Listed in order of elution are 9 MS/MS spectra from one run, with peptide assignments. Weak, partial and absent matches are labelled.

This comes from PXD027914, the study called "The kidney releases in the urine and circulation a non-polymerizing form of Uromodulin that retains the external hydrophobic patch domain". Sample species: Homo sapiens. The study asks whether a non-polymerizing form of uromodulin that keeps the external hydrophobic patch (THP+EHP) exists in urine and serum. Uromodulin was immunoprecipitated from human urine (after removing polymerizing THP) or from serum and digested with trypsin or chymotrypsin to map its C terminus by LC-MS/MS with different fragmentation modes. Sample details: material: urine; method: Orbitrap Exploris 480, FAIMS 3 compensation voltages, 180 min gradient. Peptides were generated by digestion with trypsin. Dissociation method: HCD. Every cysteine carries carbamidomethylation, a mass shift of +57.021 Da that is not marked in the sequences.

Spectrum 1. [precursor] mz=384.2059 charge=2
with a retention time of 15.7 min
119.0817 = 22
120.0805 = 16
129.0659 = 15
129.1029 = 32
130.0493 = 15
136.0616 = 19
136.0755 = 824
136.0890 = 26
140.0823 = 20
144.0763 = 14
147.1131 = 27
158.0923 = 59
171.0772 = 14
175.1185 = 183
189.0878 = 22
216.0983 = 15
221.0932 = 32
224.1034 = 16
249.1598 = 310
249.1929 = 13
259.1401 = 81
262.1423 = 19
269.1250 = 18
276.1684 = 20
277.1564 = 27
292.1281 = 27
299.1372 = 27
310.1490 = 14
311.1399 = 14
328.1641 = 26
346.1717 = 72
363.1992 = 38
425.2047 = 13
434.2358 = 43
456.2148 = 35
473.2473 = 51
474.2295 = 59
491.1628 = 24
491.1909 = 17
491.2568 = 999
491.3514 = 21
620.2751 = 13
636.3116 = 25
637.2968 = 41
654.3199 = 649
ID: IYGASTR
Confidence in the match: secure
Chemical formula: C33H54N10O11 | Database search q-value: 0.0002
Explained peaks: 175.1185 y1+, 276.1684 y2+, 363.1992 y3+, 434.2358 y4+, 491.2568 y5+, 654.3199 y6+, 277.1564 b2+, 158.0923 y1-NH3+, 346.1717 y3-NH3+, 473.2473 y5-H2O+, 636.3116 y6-H2O+, 637.2968 y6-NH3+, 474.2295 b5-H2O+, 249.1598 a2+, 129.0659 int. GA, 171.0772 int. ST-H2O, 189.0878 int. ST, 216.0983 int. GAS, 221.0932 int. YG, 292.1281 int. YGA, 136.0755 immonium Y

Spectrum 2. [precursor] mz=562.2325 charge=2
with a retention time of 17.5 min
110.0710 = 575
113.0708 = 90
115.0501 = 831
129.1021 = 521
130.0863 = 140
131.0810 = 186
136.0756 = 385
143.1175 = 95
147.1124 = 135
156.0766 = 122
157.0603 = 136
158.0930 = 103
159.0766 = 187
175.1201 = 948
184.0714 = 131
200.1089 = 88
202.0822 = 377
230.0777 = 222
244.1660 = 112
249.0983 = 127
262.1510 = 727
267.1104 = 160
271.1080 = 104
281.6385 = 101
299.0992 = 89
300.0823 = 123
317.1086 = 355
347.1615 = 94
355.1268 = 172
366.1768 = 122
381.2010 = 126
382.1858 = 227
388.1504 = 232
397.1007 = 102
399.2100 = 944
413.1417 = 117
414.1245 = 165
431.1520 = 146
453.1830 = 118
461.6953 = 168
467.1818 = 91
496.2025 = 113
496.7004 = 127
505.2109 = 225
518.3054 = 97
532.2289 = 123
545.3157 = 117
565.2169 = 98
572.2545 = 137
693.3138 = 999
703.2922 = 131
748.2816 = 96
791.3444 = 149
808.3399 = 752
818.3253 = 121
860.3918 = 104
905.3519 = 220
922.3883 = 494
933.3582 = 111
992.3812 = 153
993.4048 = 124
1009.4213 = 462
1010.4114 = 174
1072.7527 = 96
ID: (+43.01)-ASNDMYHSR
Confidence in the match: probable
Chemical formula: C44H66N16O17S | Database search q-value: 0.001
Explained peaks: 175.1201 y1+, 262.1510 y2+, 399.2100 y3+, 281.6385 y4++, 693.3138 y5+, 347.1615 y5++, 808.3399 y6+, 922.3883 y7+, 461.6953 y7++, 1009.4213 y8+, 505.2109 y8++, 115.0501 b1+, 202.0822 b2+, 431.1520 b4+, 158.0930 y1-NH3+, 381.2010 y3-H2O+, 382.1858 y3-NH3+, 905.3519 y7-NH3+, 453.1830 y7-NH3++, 992.3812 y8-NH3+, 496.2025 y8-H2O++, 496.7004 y8-NH3++, 184.0714 b2-H2O+, 299.0992 b3-NH3+, 413.1417 b4-H2O+, 414.1245 b4-NH3+, 230.0777 int. ND, 317.1086 int. SND, 110.0710 immonium H, 136.0756 immonium Y

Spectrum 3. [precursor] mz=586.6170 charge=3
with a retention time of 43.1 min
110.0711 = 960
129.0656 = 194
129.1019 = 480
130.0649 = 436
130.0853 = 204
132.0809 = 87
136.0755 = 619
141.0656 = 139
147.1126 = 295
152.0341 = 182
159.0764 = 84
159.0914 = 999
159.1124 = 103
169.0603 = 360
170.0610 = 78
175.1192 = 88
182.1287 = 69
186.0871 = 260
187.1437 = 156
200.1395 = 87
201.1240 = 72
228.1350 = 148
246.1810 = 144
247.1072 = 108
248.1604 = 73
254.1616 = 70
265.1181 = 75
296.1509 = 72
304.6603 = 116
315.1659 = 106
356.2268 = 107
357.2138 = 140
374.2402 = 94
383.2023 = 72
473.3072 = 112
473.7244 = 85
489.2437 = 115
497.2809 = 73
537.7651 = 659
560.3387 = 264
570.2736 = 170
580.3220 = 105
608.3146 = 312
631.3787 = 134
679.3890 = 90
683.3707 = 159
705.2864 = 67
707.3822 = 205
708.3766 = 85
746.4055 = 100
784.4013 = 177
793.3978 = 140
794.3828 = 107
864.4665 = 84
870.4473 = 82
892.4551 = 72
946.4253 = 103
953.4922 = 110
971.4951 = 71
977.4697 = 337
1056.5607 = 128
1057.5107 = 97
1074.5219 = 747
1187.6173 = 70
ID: no reliable match

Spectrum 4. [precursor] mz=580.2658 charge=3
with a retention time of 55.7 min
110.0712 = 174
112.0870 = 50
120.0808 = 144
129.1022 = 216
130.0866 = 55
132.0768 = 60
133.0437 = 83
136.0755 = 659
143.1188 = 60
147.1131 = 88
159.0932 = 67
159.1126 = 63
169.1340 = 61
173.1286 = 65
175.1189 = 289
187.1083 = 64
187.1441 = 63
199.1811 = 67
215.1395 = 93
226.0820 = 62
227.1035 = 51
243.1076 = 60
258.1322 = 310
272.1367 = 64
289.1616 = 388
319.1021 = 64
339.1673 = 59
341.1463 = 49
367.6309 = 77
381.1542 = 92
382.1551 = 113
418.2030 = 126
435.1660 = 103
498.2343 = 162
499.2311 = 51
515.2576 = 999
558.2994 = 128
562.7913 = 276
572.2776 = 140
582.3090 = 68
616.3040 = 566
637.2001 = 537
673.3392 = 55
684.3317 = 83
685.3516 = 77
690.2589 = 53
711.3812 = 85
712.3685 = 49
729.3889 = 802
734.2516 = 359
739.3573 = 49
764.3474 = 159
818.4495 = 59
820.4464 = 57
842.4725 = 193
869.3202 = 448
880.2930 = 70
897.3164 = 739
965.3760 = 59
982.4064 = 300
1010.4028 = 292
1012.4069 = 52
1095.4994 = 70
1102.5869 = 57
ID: NPCQDPYILTPENR with a sodium ion in place of a proton (+21.982 Da) (unlocalised)
Confidence in the match: probable
Explained peaks: 175.1189 y1+, 289.1616 y2+, 418.2030 y3+, 515.2576 y4+, 258.1322 y4++, 616.3040 y5+, 729.3889 y6+, 842.4725 y7+, 1102.5869 y9+, 684.3317 y11++, 764.3474 y12++, 637.2001 b5+, 734.2516 b6+, 897.3164 b7+, 1010.4028 b8+, 272.1367 y2-NH3+, 498.2343 y4-NH3+, 711.3812 y6-H2O+, 712.3685 y6-NH3+, 880.2930 b7-NH3+, 869.3202 a7+, 982.4064 a8+, 187.1441 int. LT-CO, 215.1395 int. LT, 227.1035 int. PE, 341.1463 int. PEN, 112.0870 immonium R-NH3, 133.0437 immonium C(cam), 136.0755 immonium Y

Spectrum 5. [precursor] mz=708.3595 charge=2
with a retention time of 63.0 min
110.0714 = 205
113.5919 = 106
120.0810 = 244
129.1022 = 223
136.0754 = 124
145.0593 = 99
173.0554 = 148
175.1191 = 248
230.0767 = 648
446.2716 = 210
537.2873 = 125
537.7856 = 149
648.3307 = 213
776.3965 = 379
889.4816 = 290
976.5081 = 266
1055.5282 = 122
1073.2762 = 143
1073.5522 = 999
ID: DGGLPSLQSN(+0.98)ATVR
Confidence in the match: secure
Chemical formula: C58H98N18O23 | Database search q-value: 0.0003
Explained peaks: 175.1191 y1+, 446.2716 y4+, 648.3307 y6+, 776.3965 y7+, 889.4816 y8+, 976.5081 y9+, 1073.5522 y10+, 537.2873 y10++, 173.0554 b2+, 230.0767 b3+, 145.0593 a2+, 537.7856 y10++ isotope

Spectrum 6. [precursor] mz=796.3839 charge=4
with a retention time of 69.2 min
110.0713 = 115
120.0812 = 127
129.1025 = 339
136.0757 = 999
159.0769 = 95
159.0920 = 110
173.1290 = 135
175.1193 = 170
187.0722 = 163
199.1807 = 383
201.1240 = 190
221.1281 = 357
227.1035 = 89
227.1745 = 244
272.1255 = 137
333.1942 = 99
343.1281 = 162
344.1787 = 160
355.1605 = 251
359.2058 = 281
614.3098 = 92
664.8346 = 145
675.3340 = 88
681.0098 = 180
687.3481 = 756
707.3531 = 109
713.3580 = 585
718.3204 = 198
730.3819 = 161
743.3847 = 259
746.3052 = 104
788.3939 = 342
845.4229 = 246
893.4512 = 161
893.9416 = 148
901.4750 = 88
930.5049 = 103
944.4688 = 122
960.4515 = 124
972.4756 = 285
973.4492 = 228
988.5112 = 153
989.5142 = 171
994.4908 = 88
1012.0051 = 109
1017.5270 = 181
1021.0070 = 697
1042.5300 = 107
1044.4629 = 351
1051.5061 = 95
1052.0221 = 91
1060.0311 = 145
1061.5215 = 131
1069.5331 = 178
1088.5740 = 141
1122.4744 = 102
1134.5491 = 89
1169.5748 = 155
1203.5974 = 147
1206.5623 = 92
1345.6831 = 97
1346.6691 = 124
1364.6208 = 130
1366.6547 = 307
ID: TFEACHVAGAPPGTGQDNWLQTHFVERR selected as M+1
Confidence in the match: probable
Chemical formula: C139H205N43O42S | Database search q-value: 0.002
Explained peaks: 175.1193 y1+, 743.3847 y11++, 893.4512 y14++, 972.4756 y16++, 1021.0070 y17++, 681.0098 y17+++, 1069.5331 y18++, 713.3580 y18+++, 746.3052 b6+, 1044.4629 b10+, 1012.0051 y17-H2O++, 718.3204 b15-H2O++, 221.1281 a2+, 110.0713 immonium H, 120.0812 immonium F, 159.0920 immonium W

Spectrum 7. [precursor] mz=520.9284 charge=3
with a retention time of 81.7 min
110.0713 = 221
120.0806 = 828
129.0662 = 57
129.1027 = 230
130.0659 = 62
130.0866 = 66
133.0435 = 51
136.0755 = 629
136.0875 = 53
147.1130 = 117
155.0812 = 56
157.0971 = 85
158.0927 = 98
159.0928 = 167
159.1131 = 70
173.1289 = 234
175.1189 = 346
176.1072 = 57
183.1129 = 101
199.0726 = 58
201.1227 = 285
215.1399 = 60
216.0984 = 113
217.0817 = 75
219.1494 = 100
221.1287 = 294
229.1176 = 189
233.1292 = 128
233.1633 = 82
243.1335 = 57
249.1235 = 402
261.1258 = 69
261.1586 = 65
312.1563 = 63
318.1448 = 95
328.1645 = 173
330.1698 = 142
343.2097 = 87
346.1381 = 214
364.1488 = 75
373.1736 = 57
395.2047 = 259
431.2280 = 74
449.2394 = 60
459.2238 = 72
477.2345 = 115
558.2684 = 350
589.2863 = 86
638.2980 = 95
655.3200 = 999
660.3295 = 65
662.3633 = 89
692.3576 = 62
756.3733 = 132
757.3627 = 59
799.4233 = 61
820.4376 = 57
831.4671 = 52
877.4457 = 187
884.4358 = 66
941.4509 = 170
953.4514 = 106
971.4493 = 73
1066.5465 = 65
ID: IDTFLSQTPYGYR
Confidence in the match: secure
Chemical formula: C72H105N17O22 | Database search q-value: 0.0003
Explained peaks: 175.1189 y1+, 395.2047 y3+, 558.2684 y4+, 655.3200 y5+, 328.1645 y5++, 756.3733 y6+, 884.4358 y7+, 971.4493 y8+, 229.1176 b2+, 330.1698 b3+, 477.2345 b4+, 158.0927 y1-NH3+, 638.2980 y5-NH3+, 953.4514 y8-H2O+, 1066.5465 y9-H2O+, 312.1563 b3-H2O+, 459.2238 b4-H2O+, 201.1227 a2+, 449.2394 a4+, 199.0726 int. DT-H2O, 216.0984 int. SQ, 217.0817 int. DT, 221.1287 int. TF-CO, 233.1292 int. PY-CO, 233.1633 int. FL-CO, 249.1235 int. TF, 261.1258 int. PY, 261.1586 int. FL, 318.1448 int. PYG, 346.1381 int. DTF-H2O, 364.1488 int. DTF, 120.0806 immonium F, 136.0755 immonium Y

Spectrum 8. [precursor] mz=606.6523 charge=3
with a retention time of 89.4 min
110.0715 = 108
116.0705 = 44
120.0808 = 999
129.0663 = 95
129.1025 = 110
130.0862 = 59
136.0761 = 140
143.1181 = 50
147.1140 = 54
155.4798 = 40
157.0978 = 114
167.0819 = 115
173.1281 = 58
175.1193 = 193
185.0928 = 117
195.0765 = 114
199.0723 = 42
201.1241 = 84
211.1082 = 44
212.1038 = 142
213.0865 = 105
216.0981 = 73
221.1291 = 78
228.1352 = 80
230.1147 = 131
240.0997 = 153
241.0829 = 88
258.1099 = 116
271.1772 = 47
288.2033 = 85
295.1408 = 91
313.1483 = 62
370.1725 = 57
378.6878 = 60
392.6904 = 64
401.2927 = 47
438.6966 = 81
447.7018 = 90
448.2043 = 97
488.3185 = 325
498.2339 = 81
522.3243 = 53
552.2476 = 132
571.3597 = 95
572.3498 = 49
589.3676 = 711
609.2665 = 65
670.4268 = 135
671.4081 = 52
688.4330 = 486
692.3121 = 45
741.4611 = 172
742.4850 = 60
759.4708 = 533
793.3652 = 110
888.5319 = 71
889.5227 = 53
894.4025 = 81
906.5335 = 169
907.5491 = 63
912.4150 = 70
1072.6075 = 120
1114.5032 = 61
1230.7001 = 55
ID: QEPSQGT(-18.01)TTFAVTSILR
Confidence in the match: outside chance
Competing matches: QEPSQGTT(-18.01)TFAVTSILR (outside chance); QEPSQGTTT(-18.01)FAVTSILR (outside chance); QEPS(-18.01)QGTTTFAVTSILR (outside chance)
Explained peaks for the first candidate: 175.1193 y1+, 288.2033 y2+, 401.2927 y3+, 488.3185 y4+, 589.3676 y5+, 688.4330 y6+, 759.4708 y7+, 906.5335 y8+, 258.1099 b2+, 912.4150 b9+, 271.1772 y2-NH3+, 571.3597 y5-H2O+, 572.3498 y5-NH3+, 670.4268 y6-H2O+, 671.4081 y6-NH3+, 741.4611 y7-H2O+, 888.5319 y8-H2O+, 889.5227 y8-NH3+, 1230.7001 y12-H2O+, 240.0997 b2-H2O+, 241.0829 b2-NH3+, 552.2476 b5-H2O+, 609.2665 b6-H2O+, 692.3121 b7-H2O+, 894.4025 b9-H2O+, 230.1147 a2+, 157.0978 int. PS-CO, 167.0819 int. PS-H2O, 173.1281 int. VT-CO, 185.0928 int. PS, 201.1241 int. VT, 216.0981 int. SQ, 295.1408 int. PSQ-H2O, 313.1483 int. PSQ, 370.1725 int. PSQG, 120.0808 immonium F

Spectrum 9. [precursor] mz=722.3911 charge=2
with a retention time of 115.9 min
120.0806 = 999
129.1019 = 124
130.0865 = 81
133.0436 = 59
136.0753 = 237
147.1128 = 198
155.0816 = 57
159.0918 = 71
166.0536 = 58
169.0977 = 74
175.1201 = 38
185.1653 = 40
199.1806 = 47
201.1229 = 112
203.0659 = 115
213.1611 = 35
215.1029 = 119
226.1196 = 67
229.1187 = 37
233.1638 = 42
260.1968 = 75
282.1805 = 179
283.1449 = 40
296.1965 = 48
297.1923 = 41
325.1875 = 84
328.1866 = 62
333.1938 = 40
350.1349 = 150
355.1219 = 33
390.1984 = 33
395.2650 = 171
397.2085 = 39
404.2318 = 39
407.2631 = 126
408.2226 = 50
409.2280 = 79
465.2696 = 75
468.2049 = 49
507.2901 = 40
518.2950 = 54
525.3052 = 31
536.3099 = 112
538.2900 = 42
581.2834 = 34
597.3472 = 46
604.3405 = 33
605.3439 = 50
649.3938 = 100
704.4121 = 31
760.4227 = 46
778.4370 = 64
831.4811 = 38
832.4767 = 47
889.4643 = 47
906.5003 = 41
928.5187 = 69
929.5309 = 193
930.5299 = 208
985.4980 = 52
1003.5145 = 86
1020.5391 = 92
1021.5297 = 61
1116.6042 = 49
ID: VDLLN(-17.03)QEIEFLK
Confidence in the match: uncertain
Explained peaks: 147.1128 y1+, 260.1968 y2+, 407.2631 y3+, 536.3099 y4+, 649.3938 y5+, 778.4370 y6+, 906.5003 y7+, 1003.5145 y8+, 1116.6042 y9+, 215.1029 b2+, 328.1866 b3+, 538.2900 b5+, 129.1019 y1-H2O+, 130.0865 y1-NH3+, 518.2950 y4-H2O+, 760.4227 y6-H2O+, 889.4643 y7-NH3+, 985.4980 y8-H2O+, 201.1229 int. DL-CO, 229.1187 int. DL, 120.0806 immonium F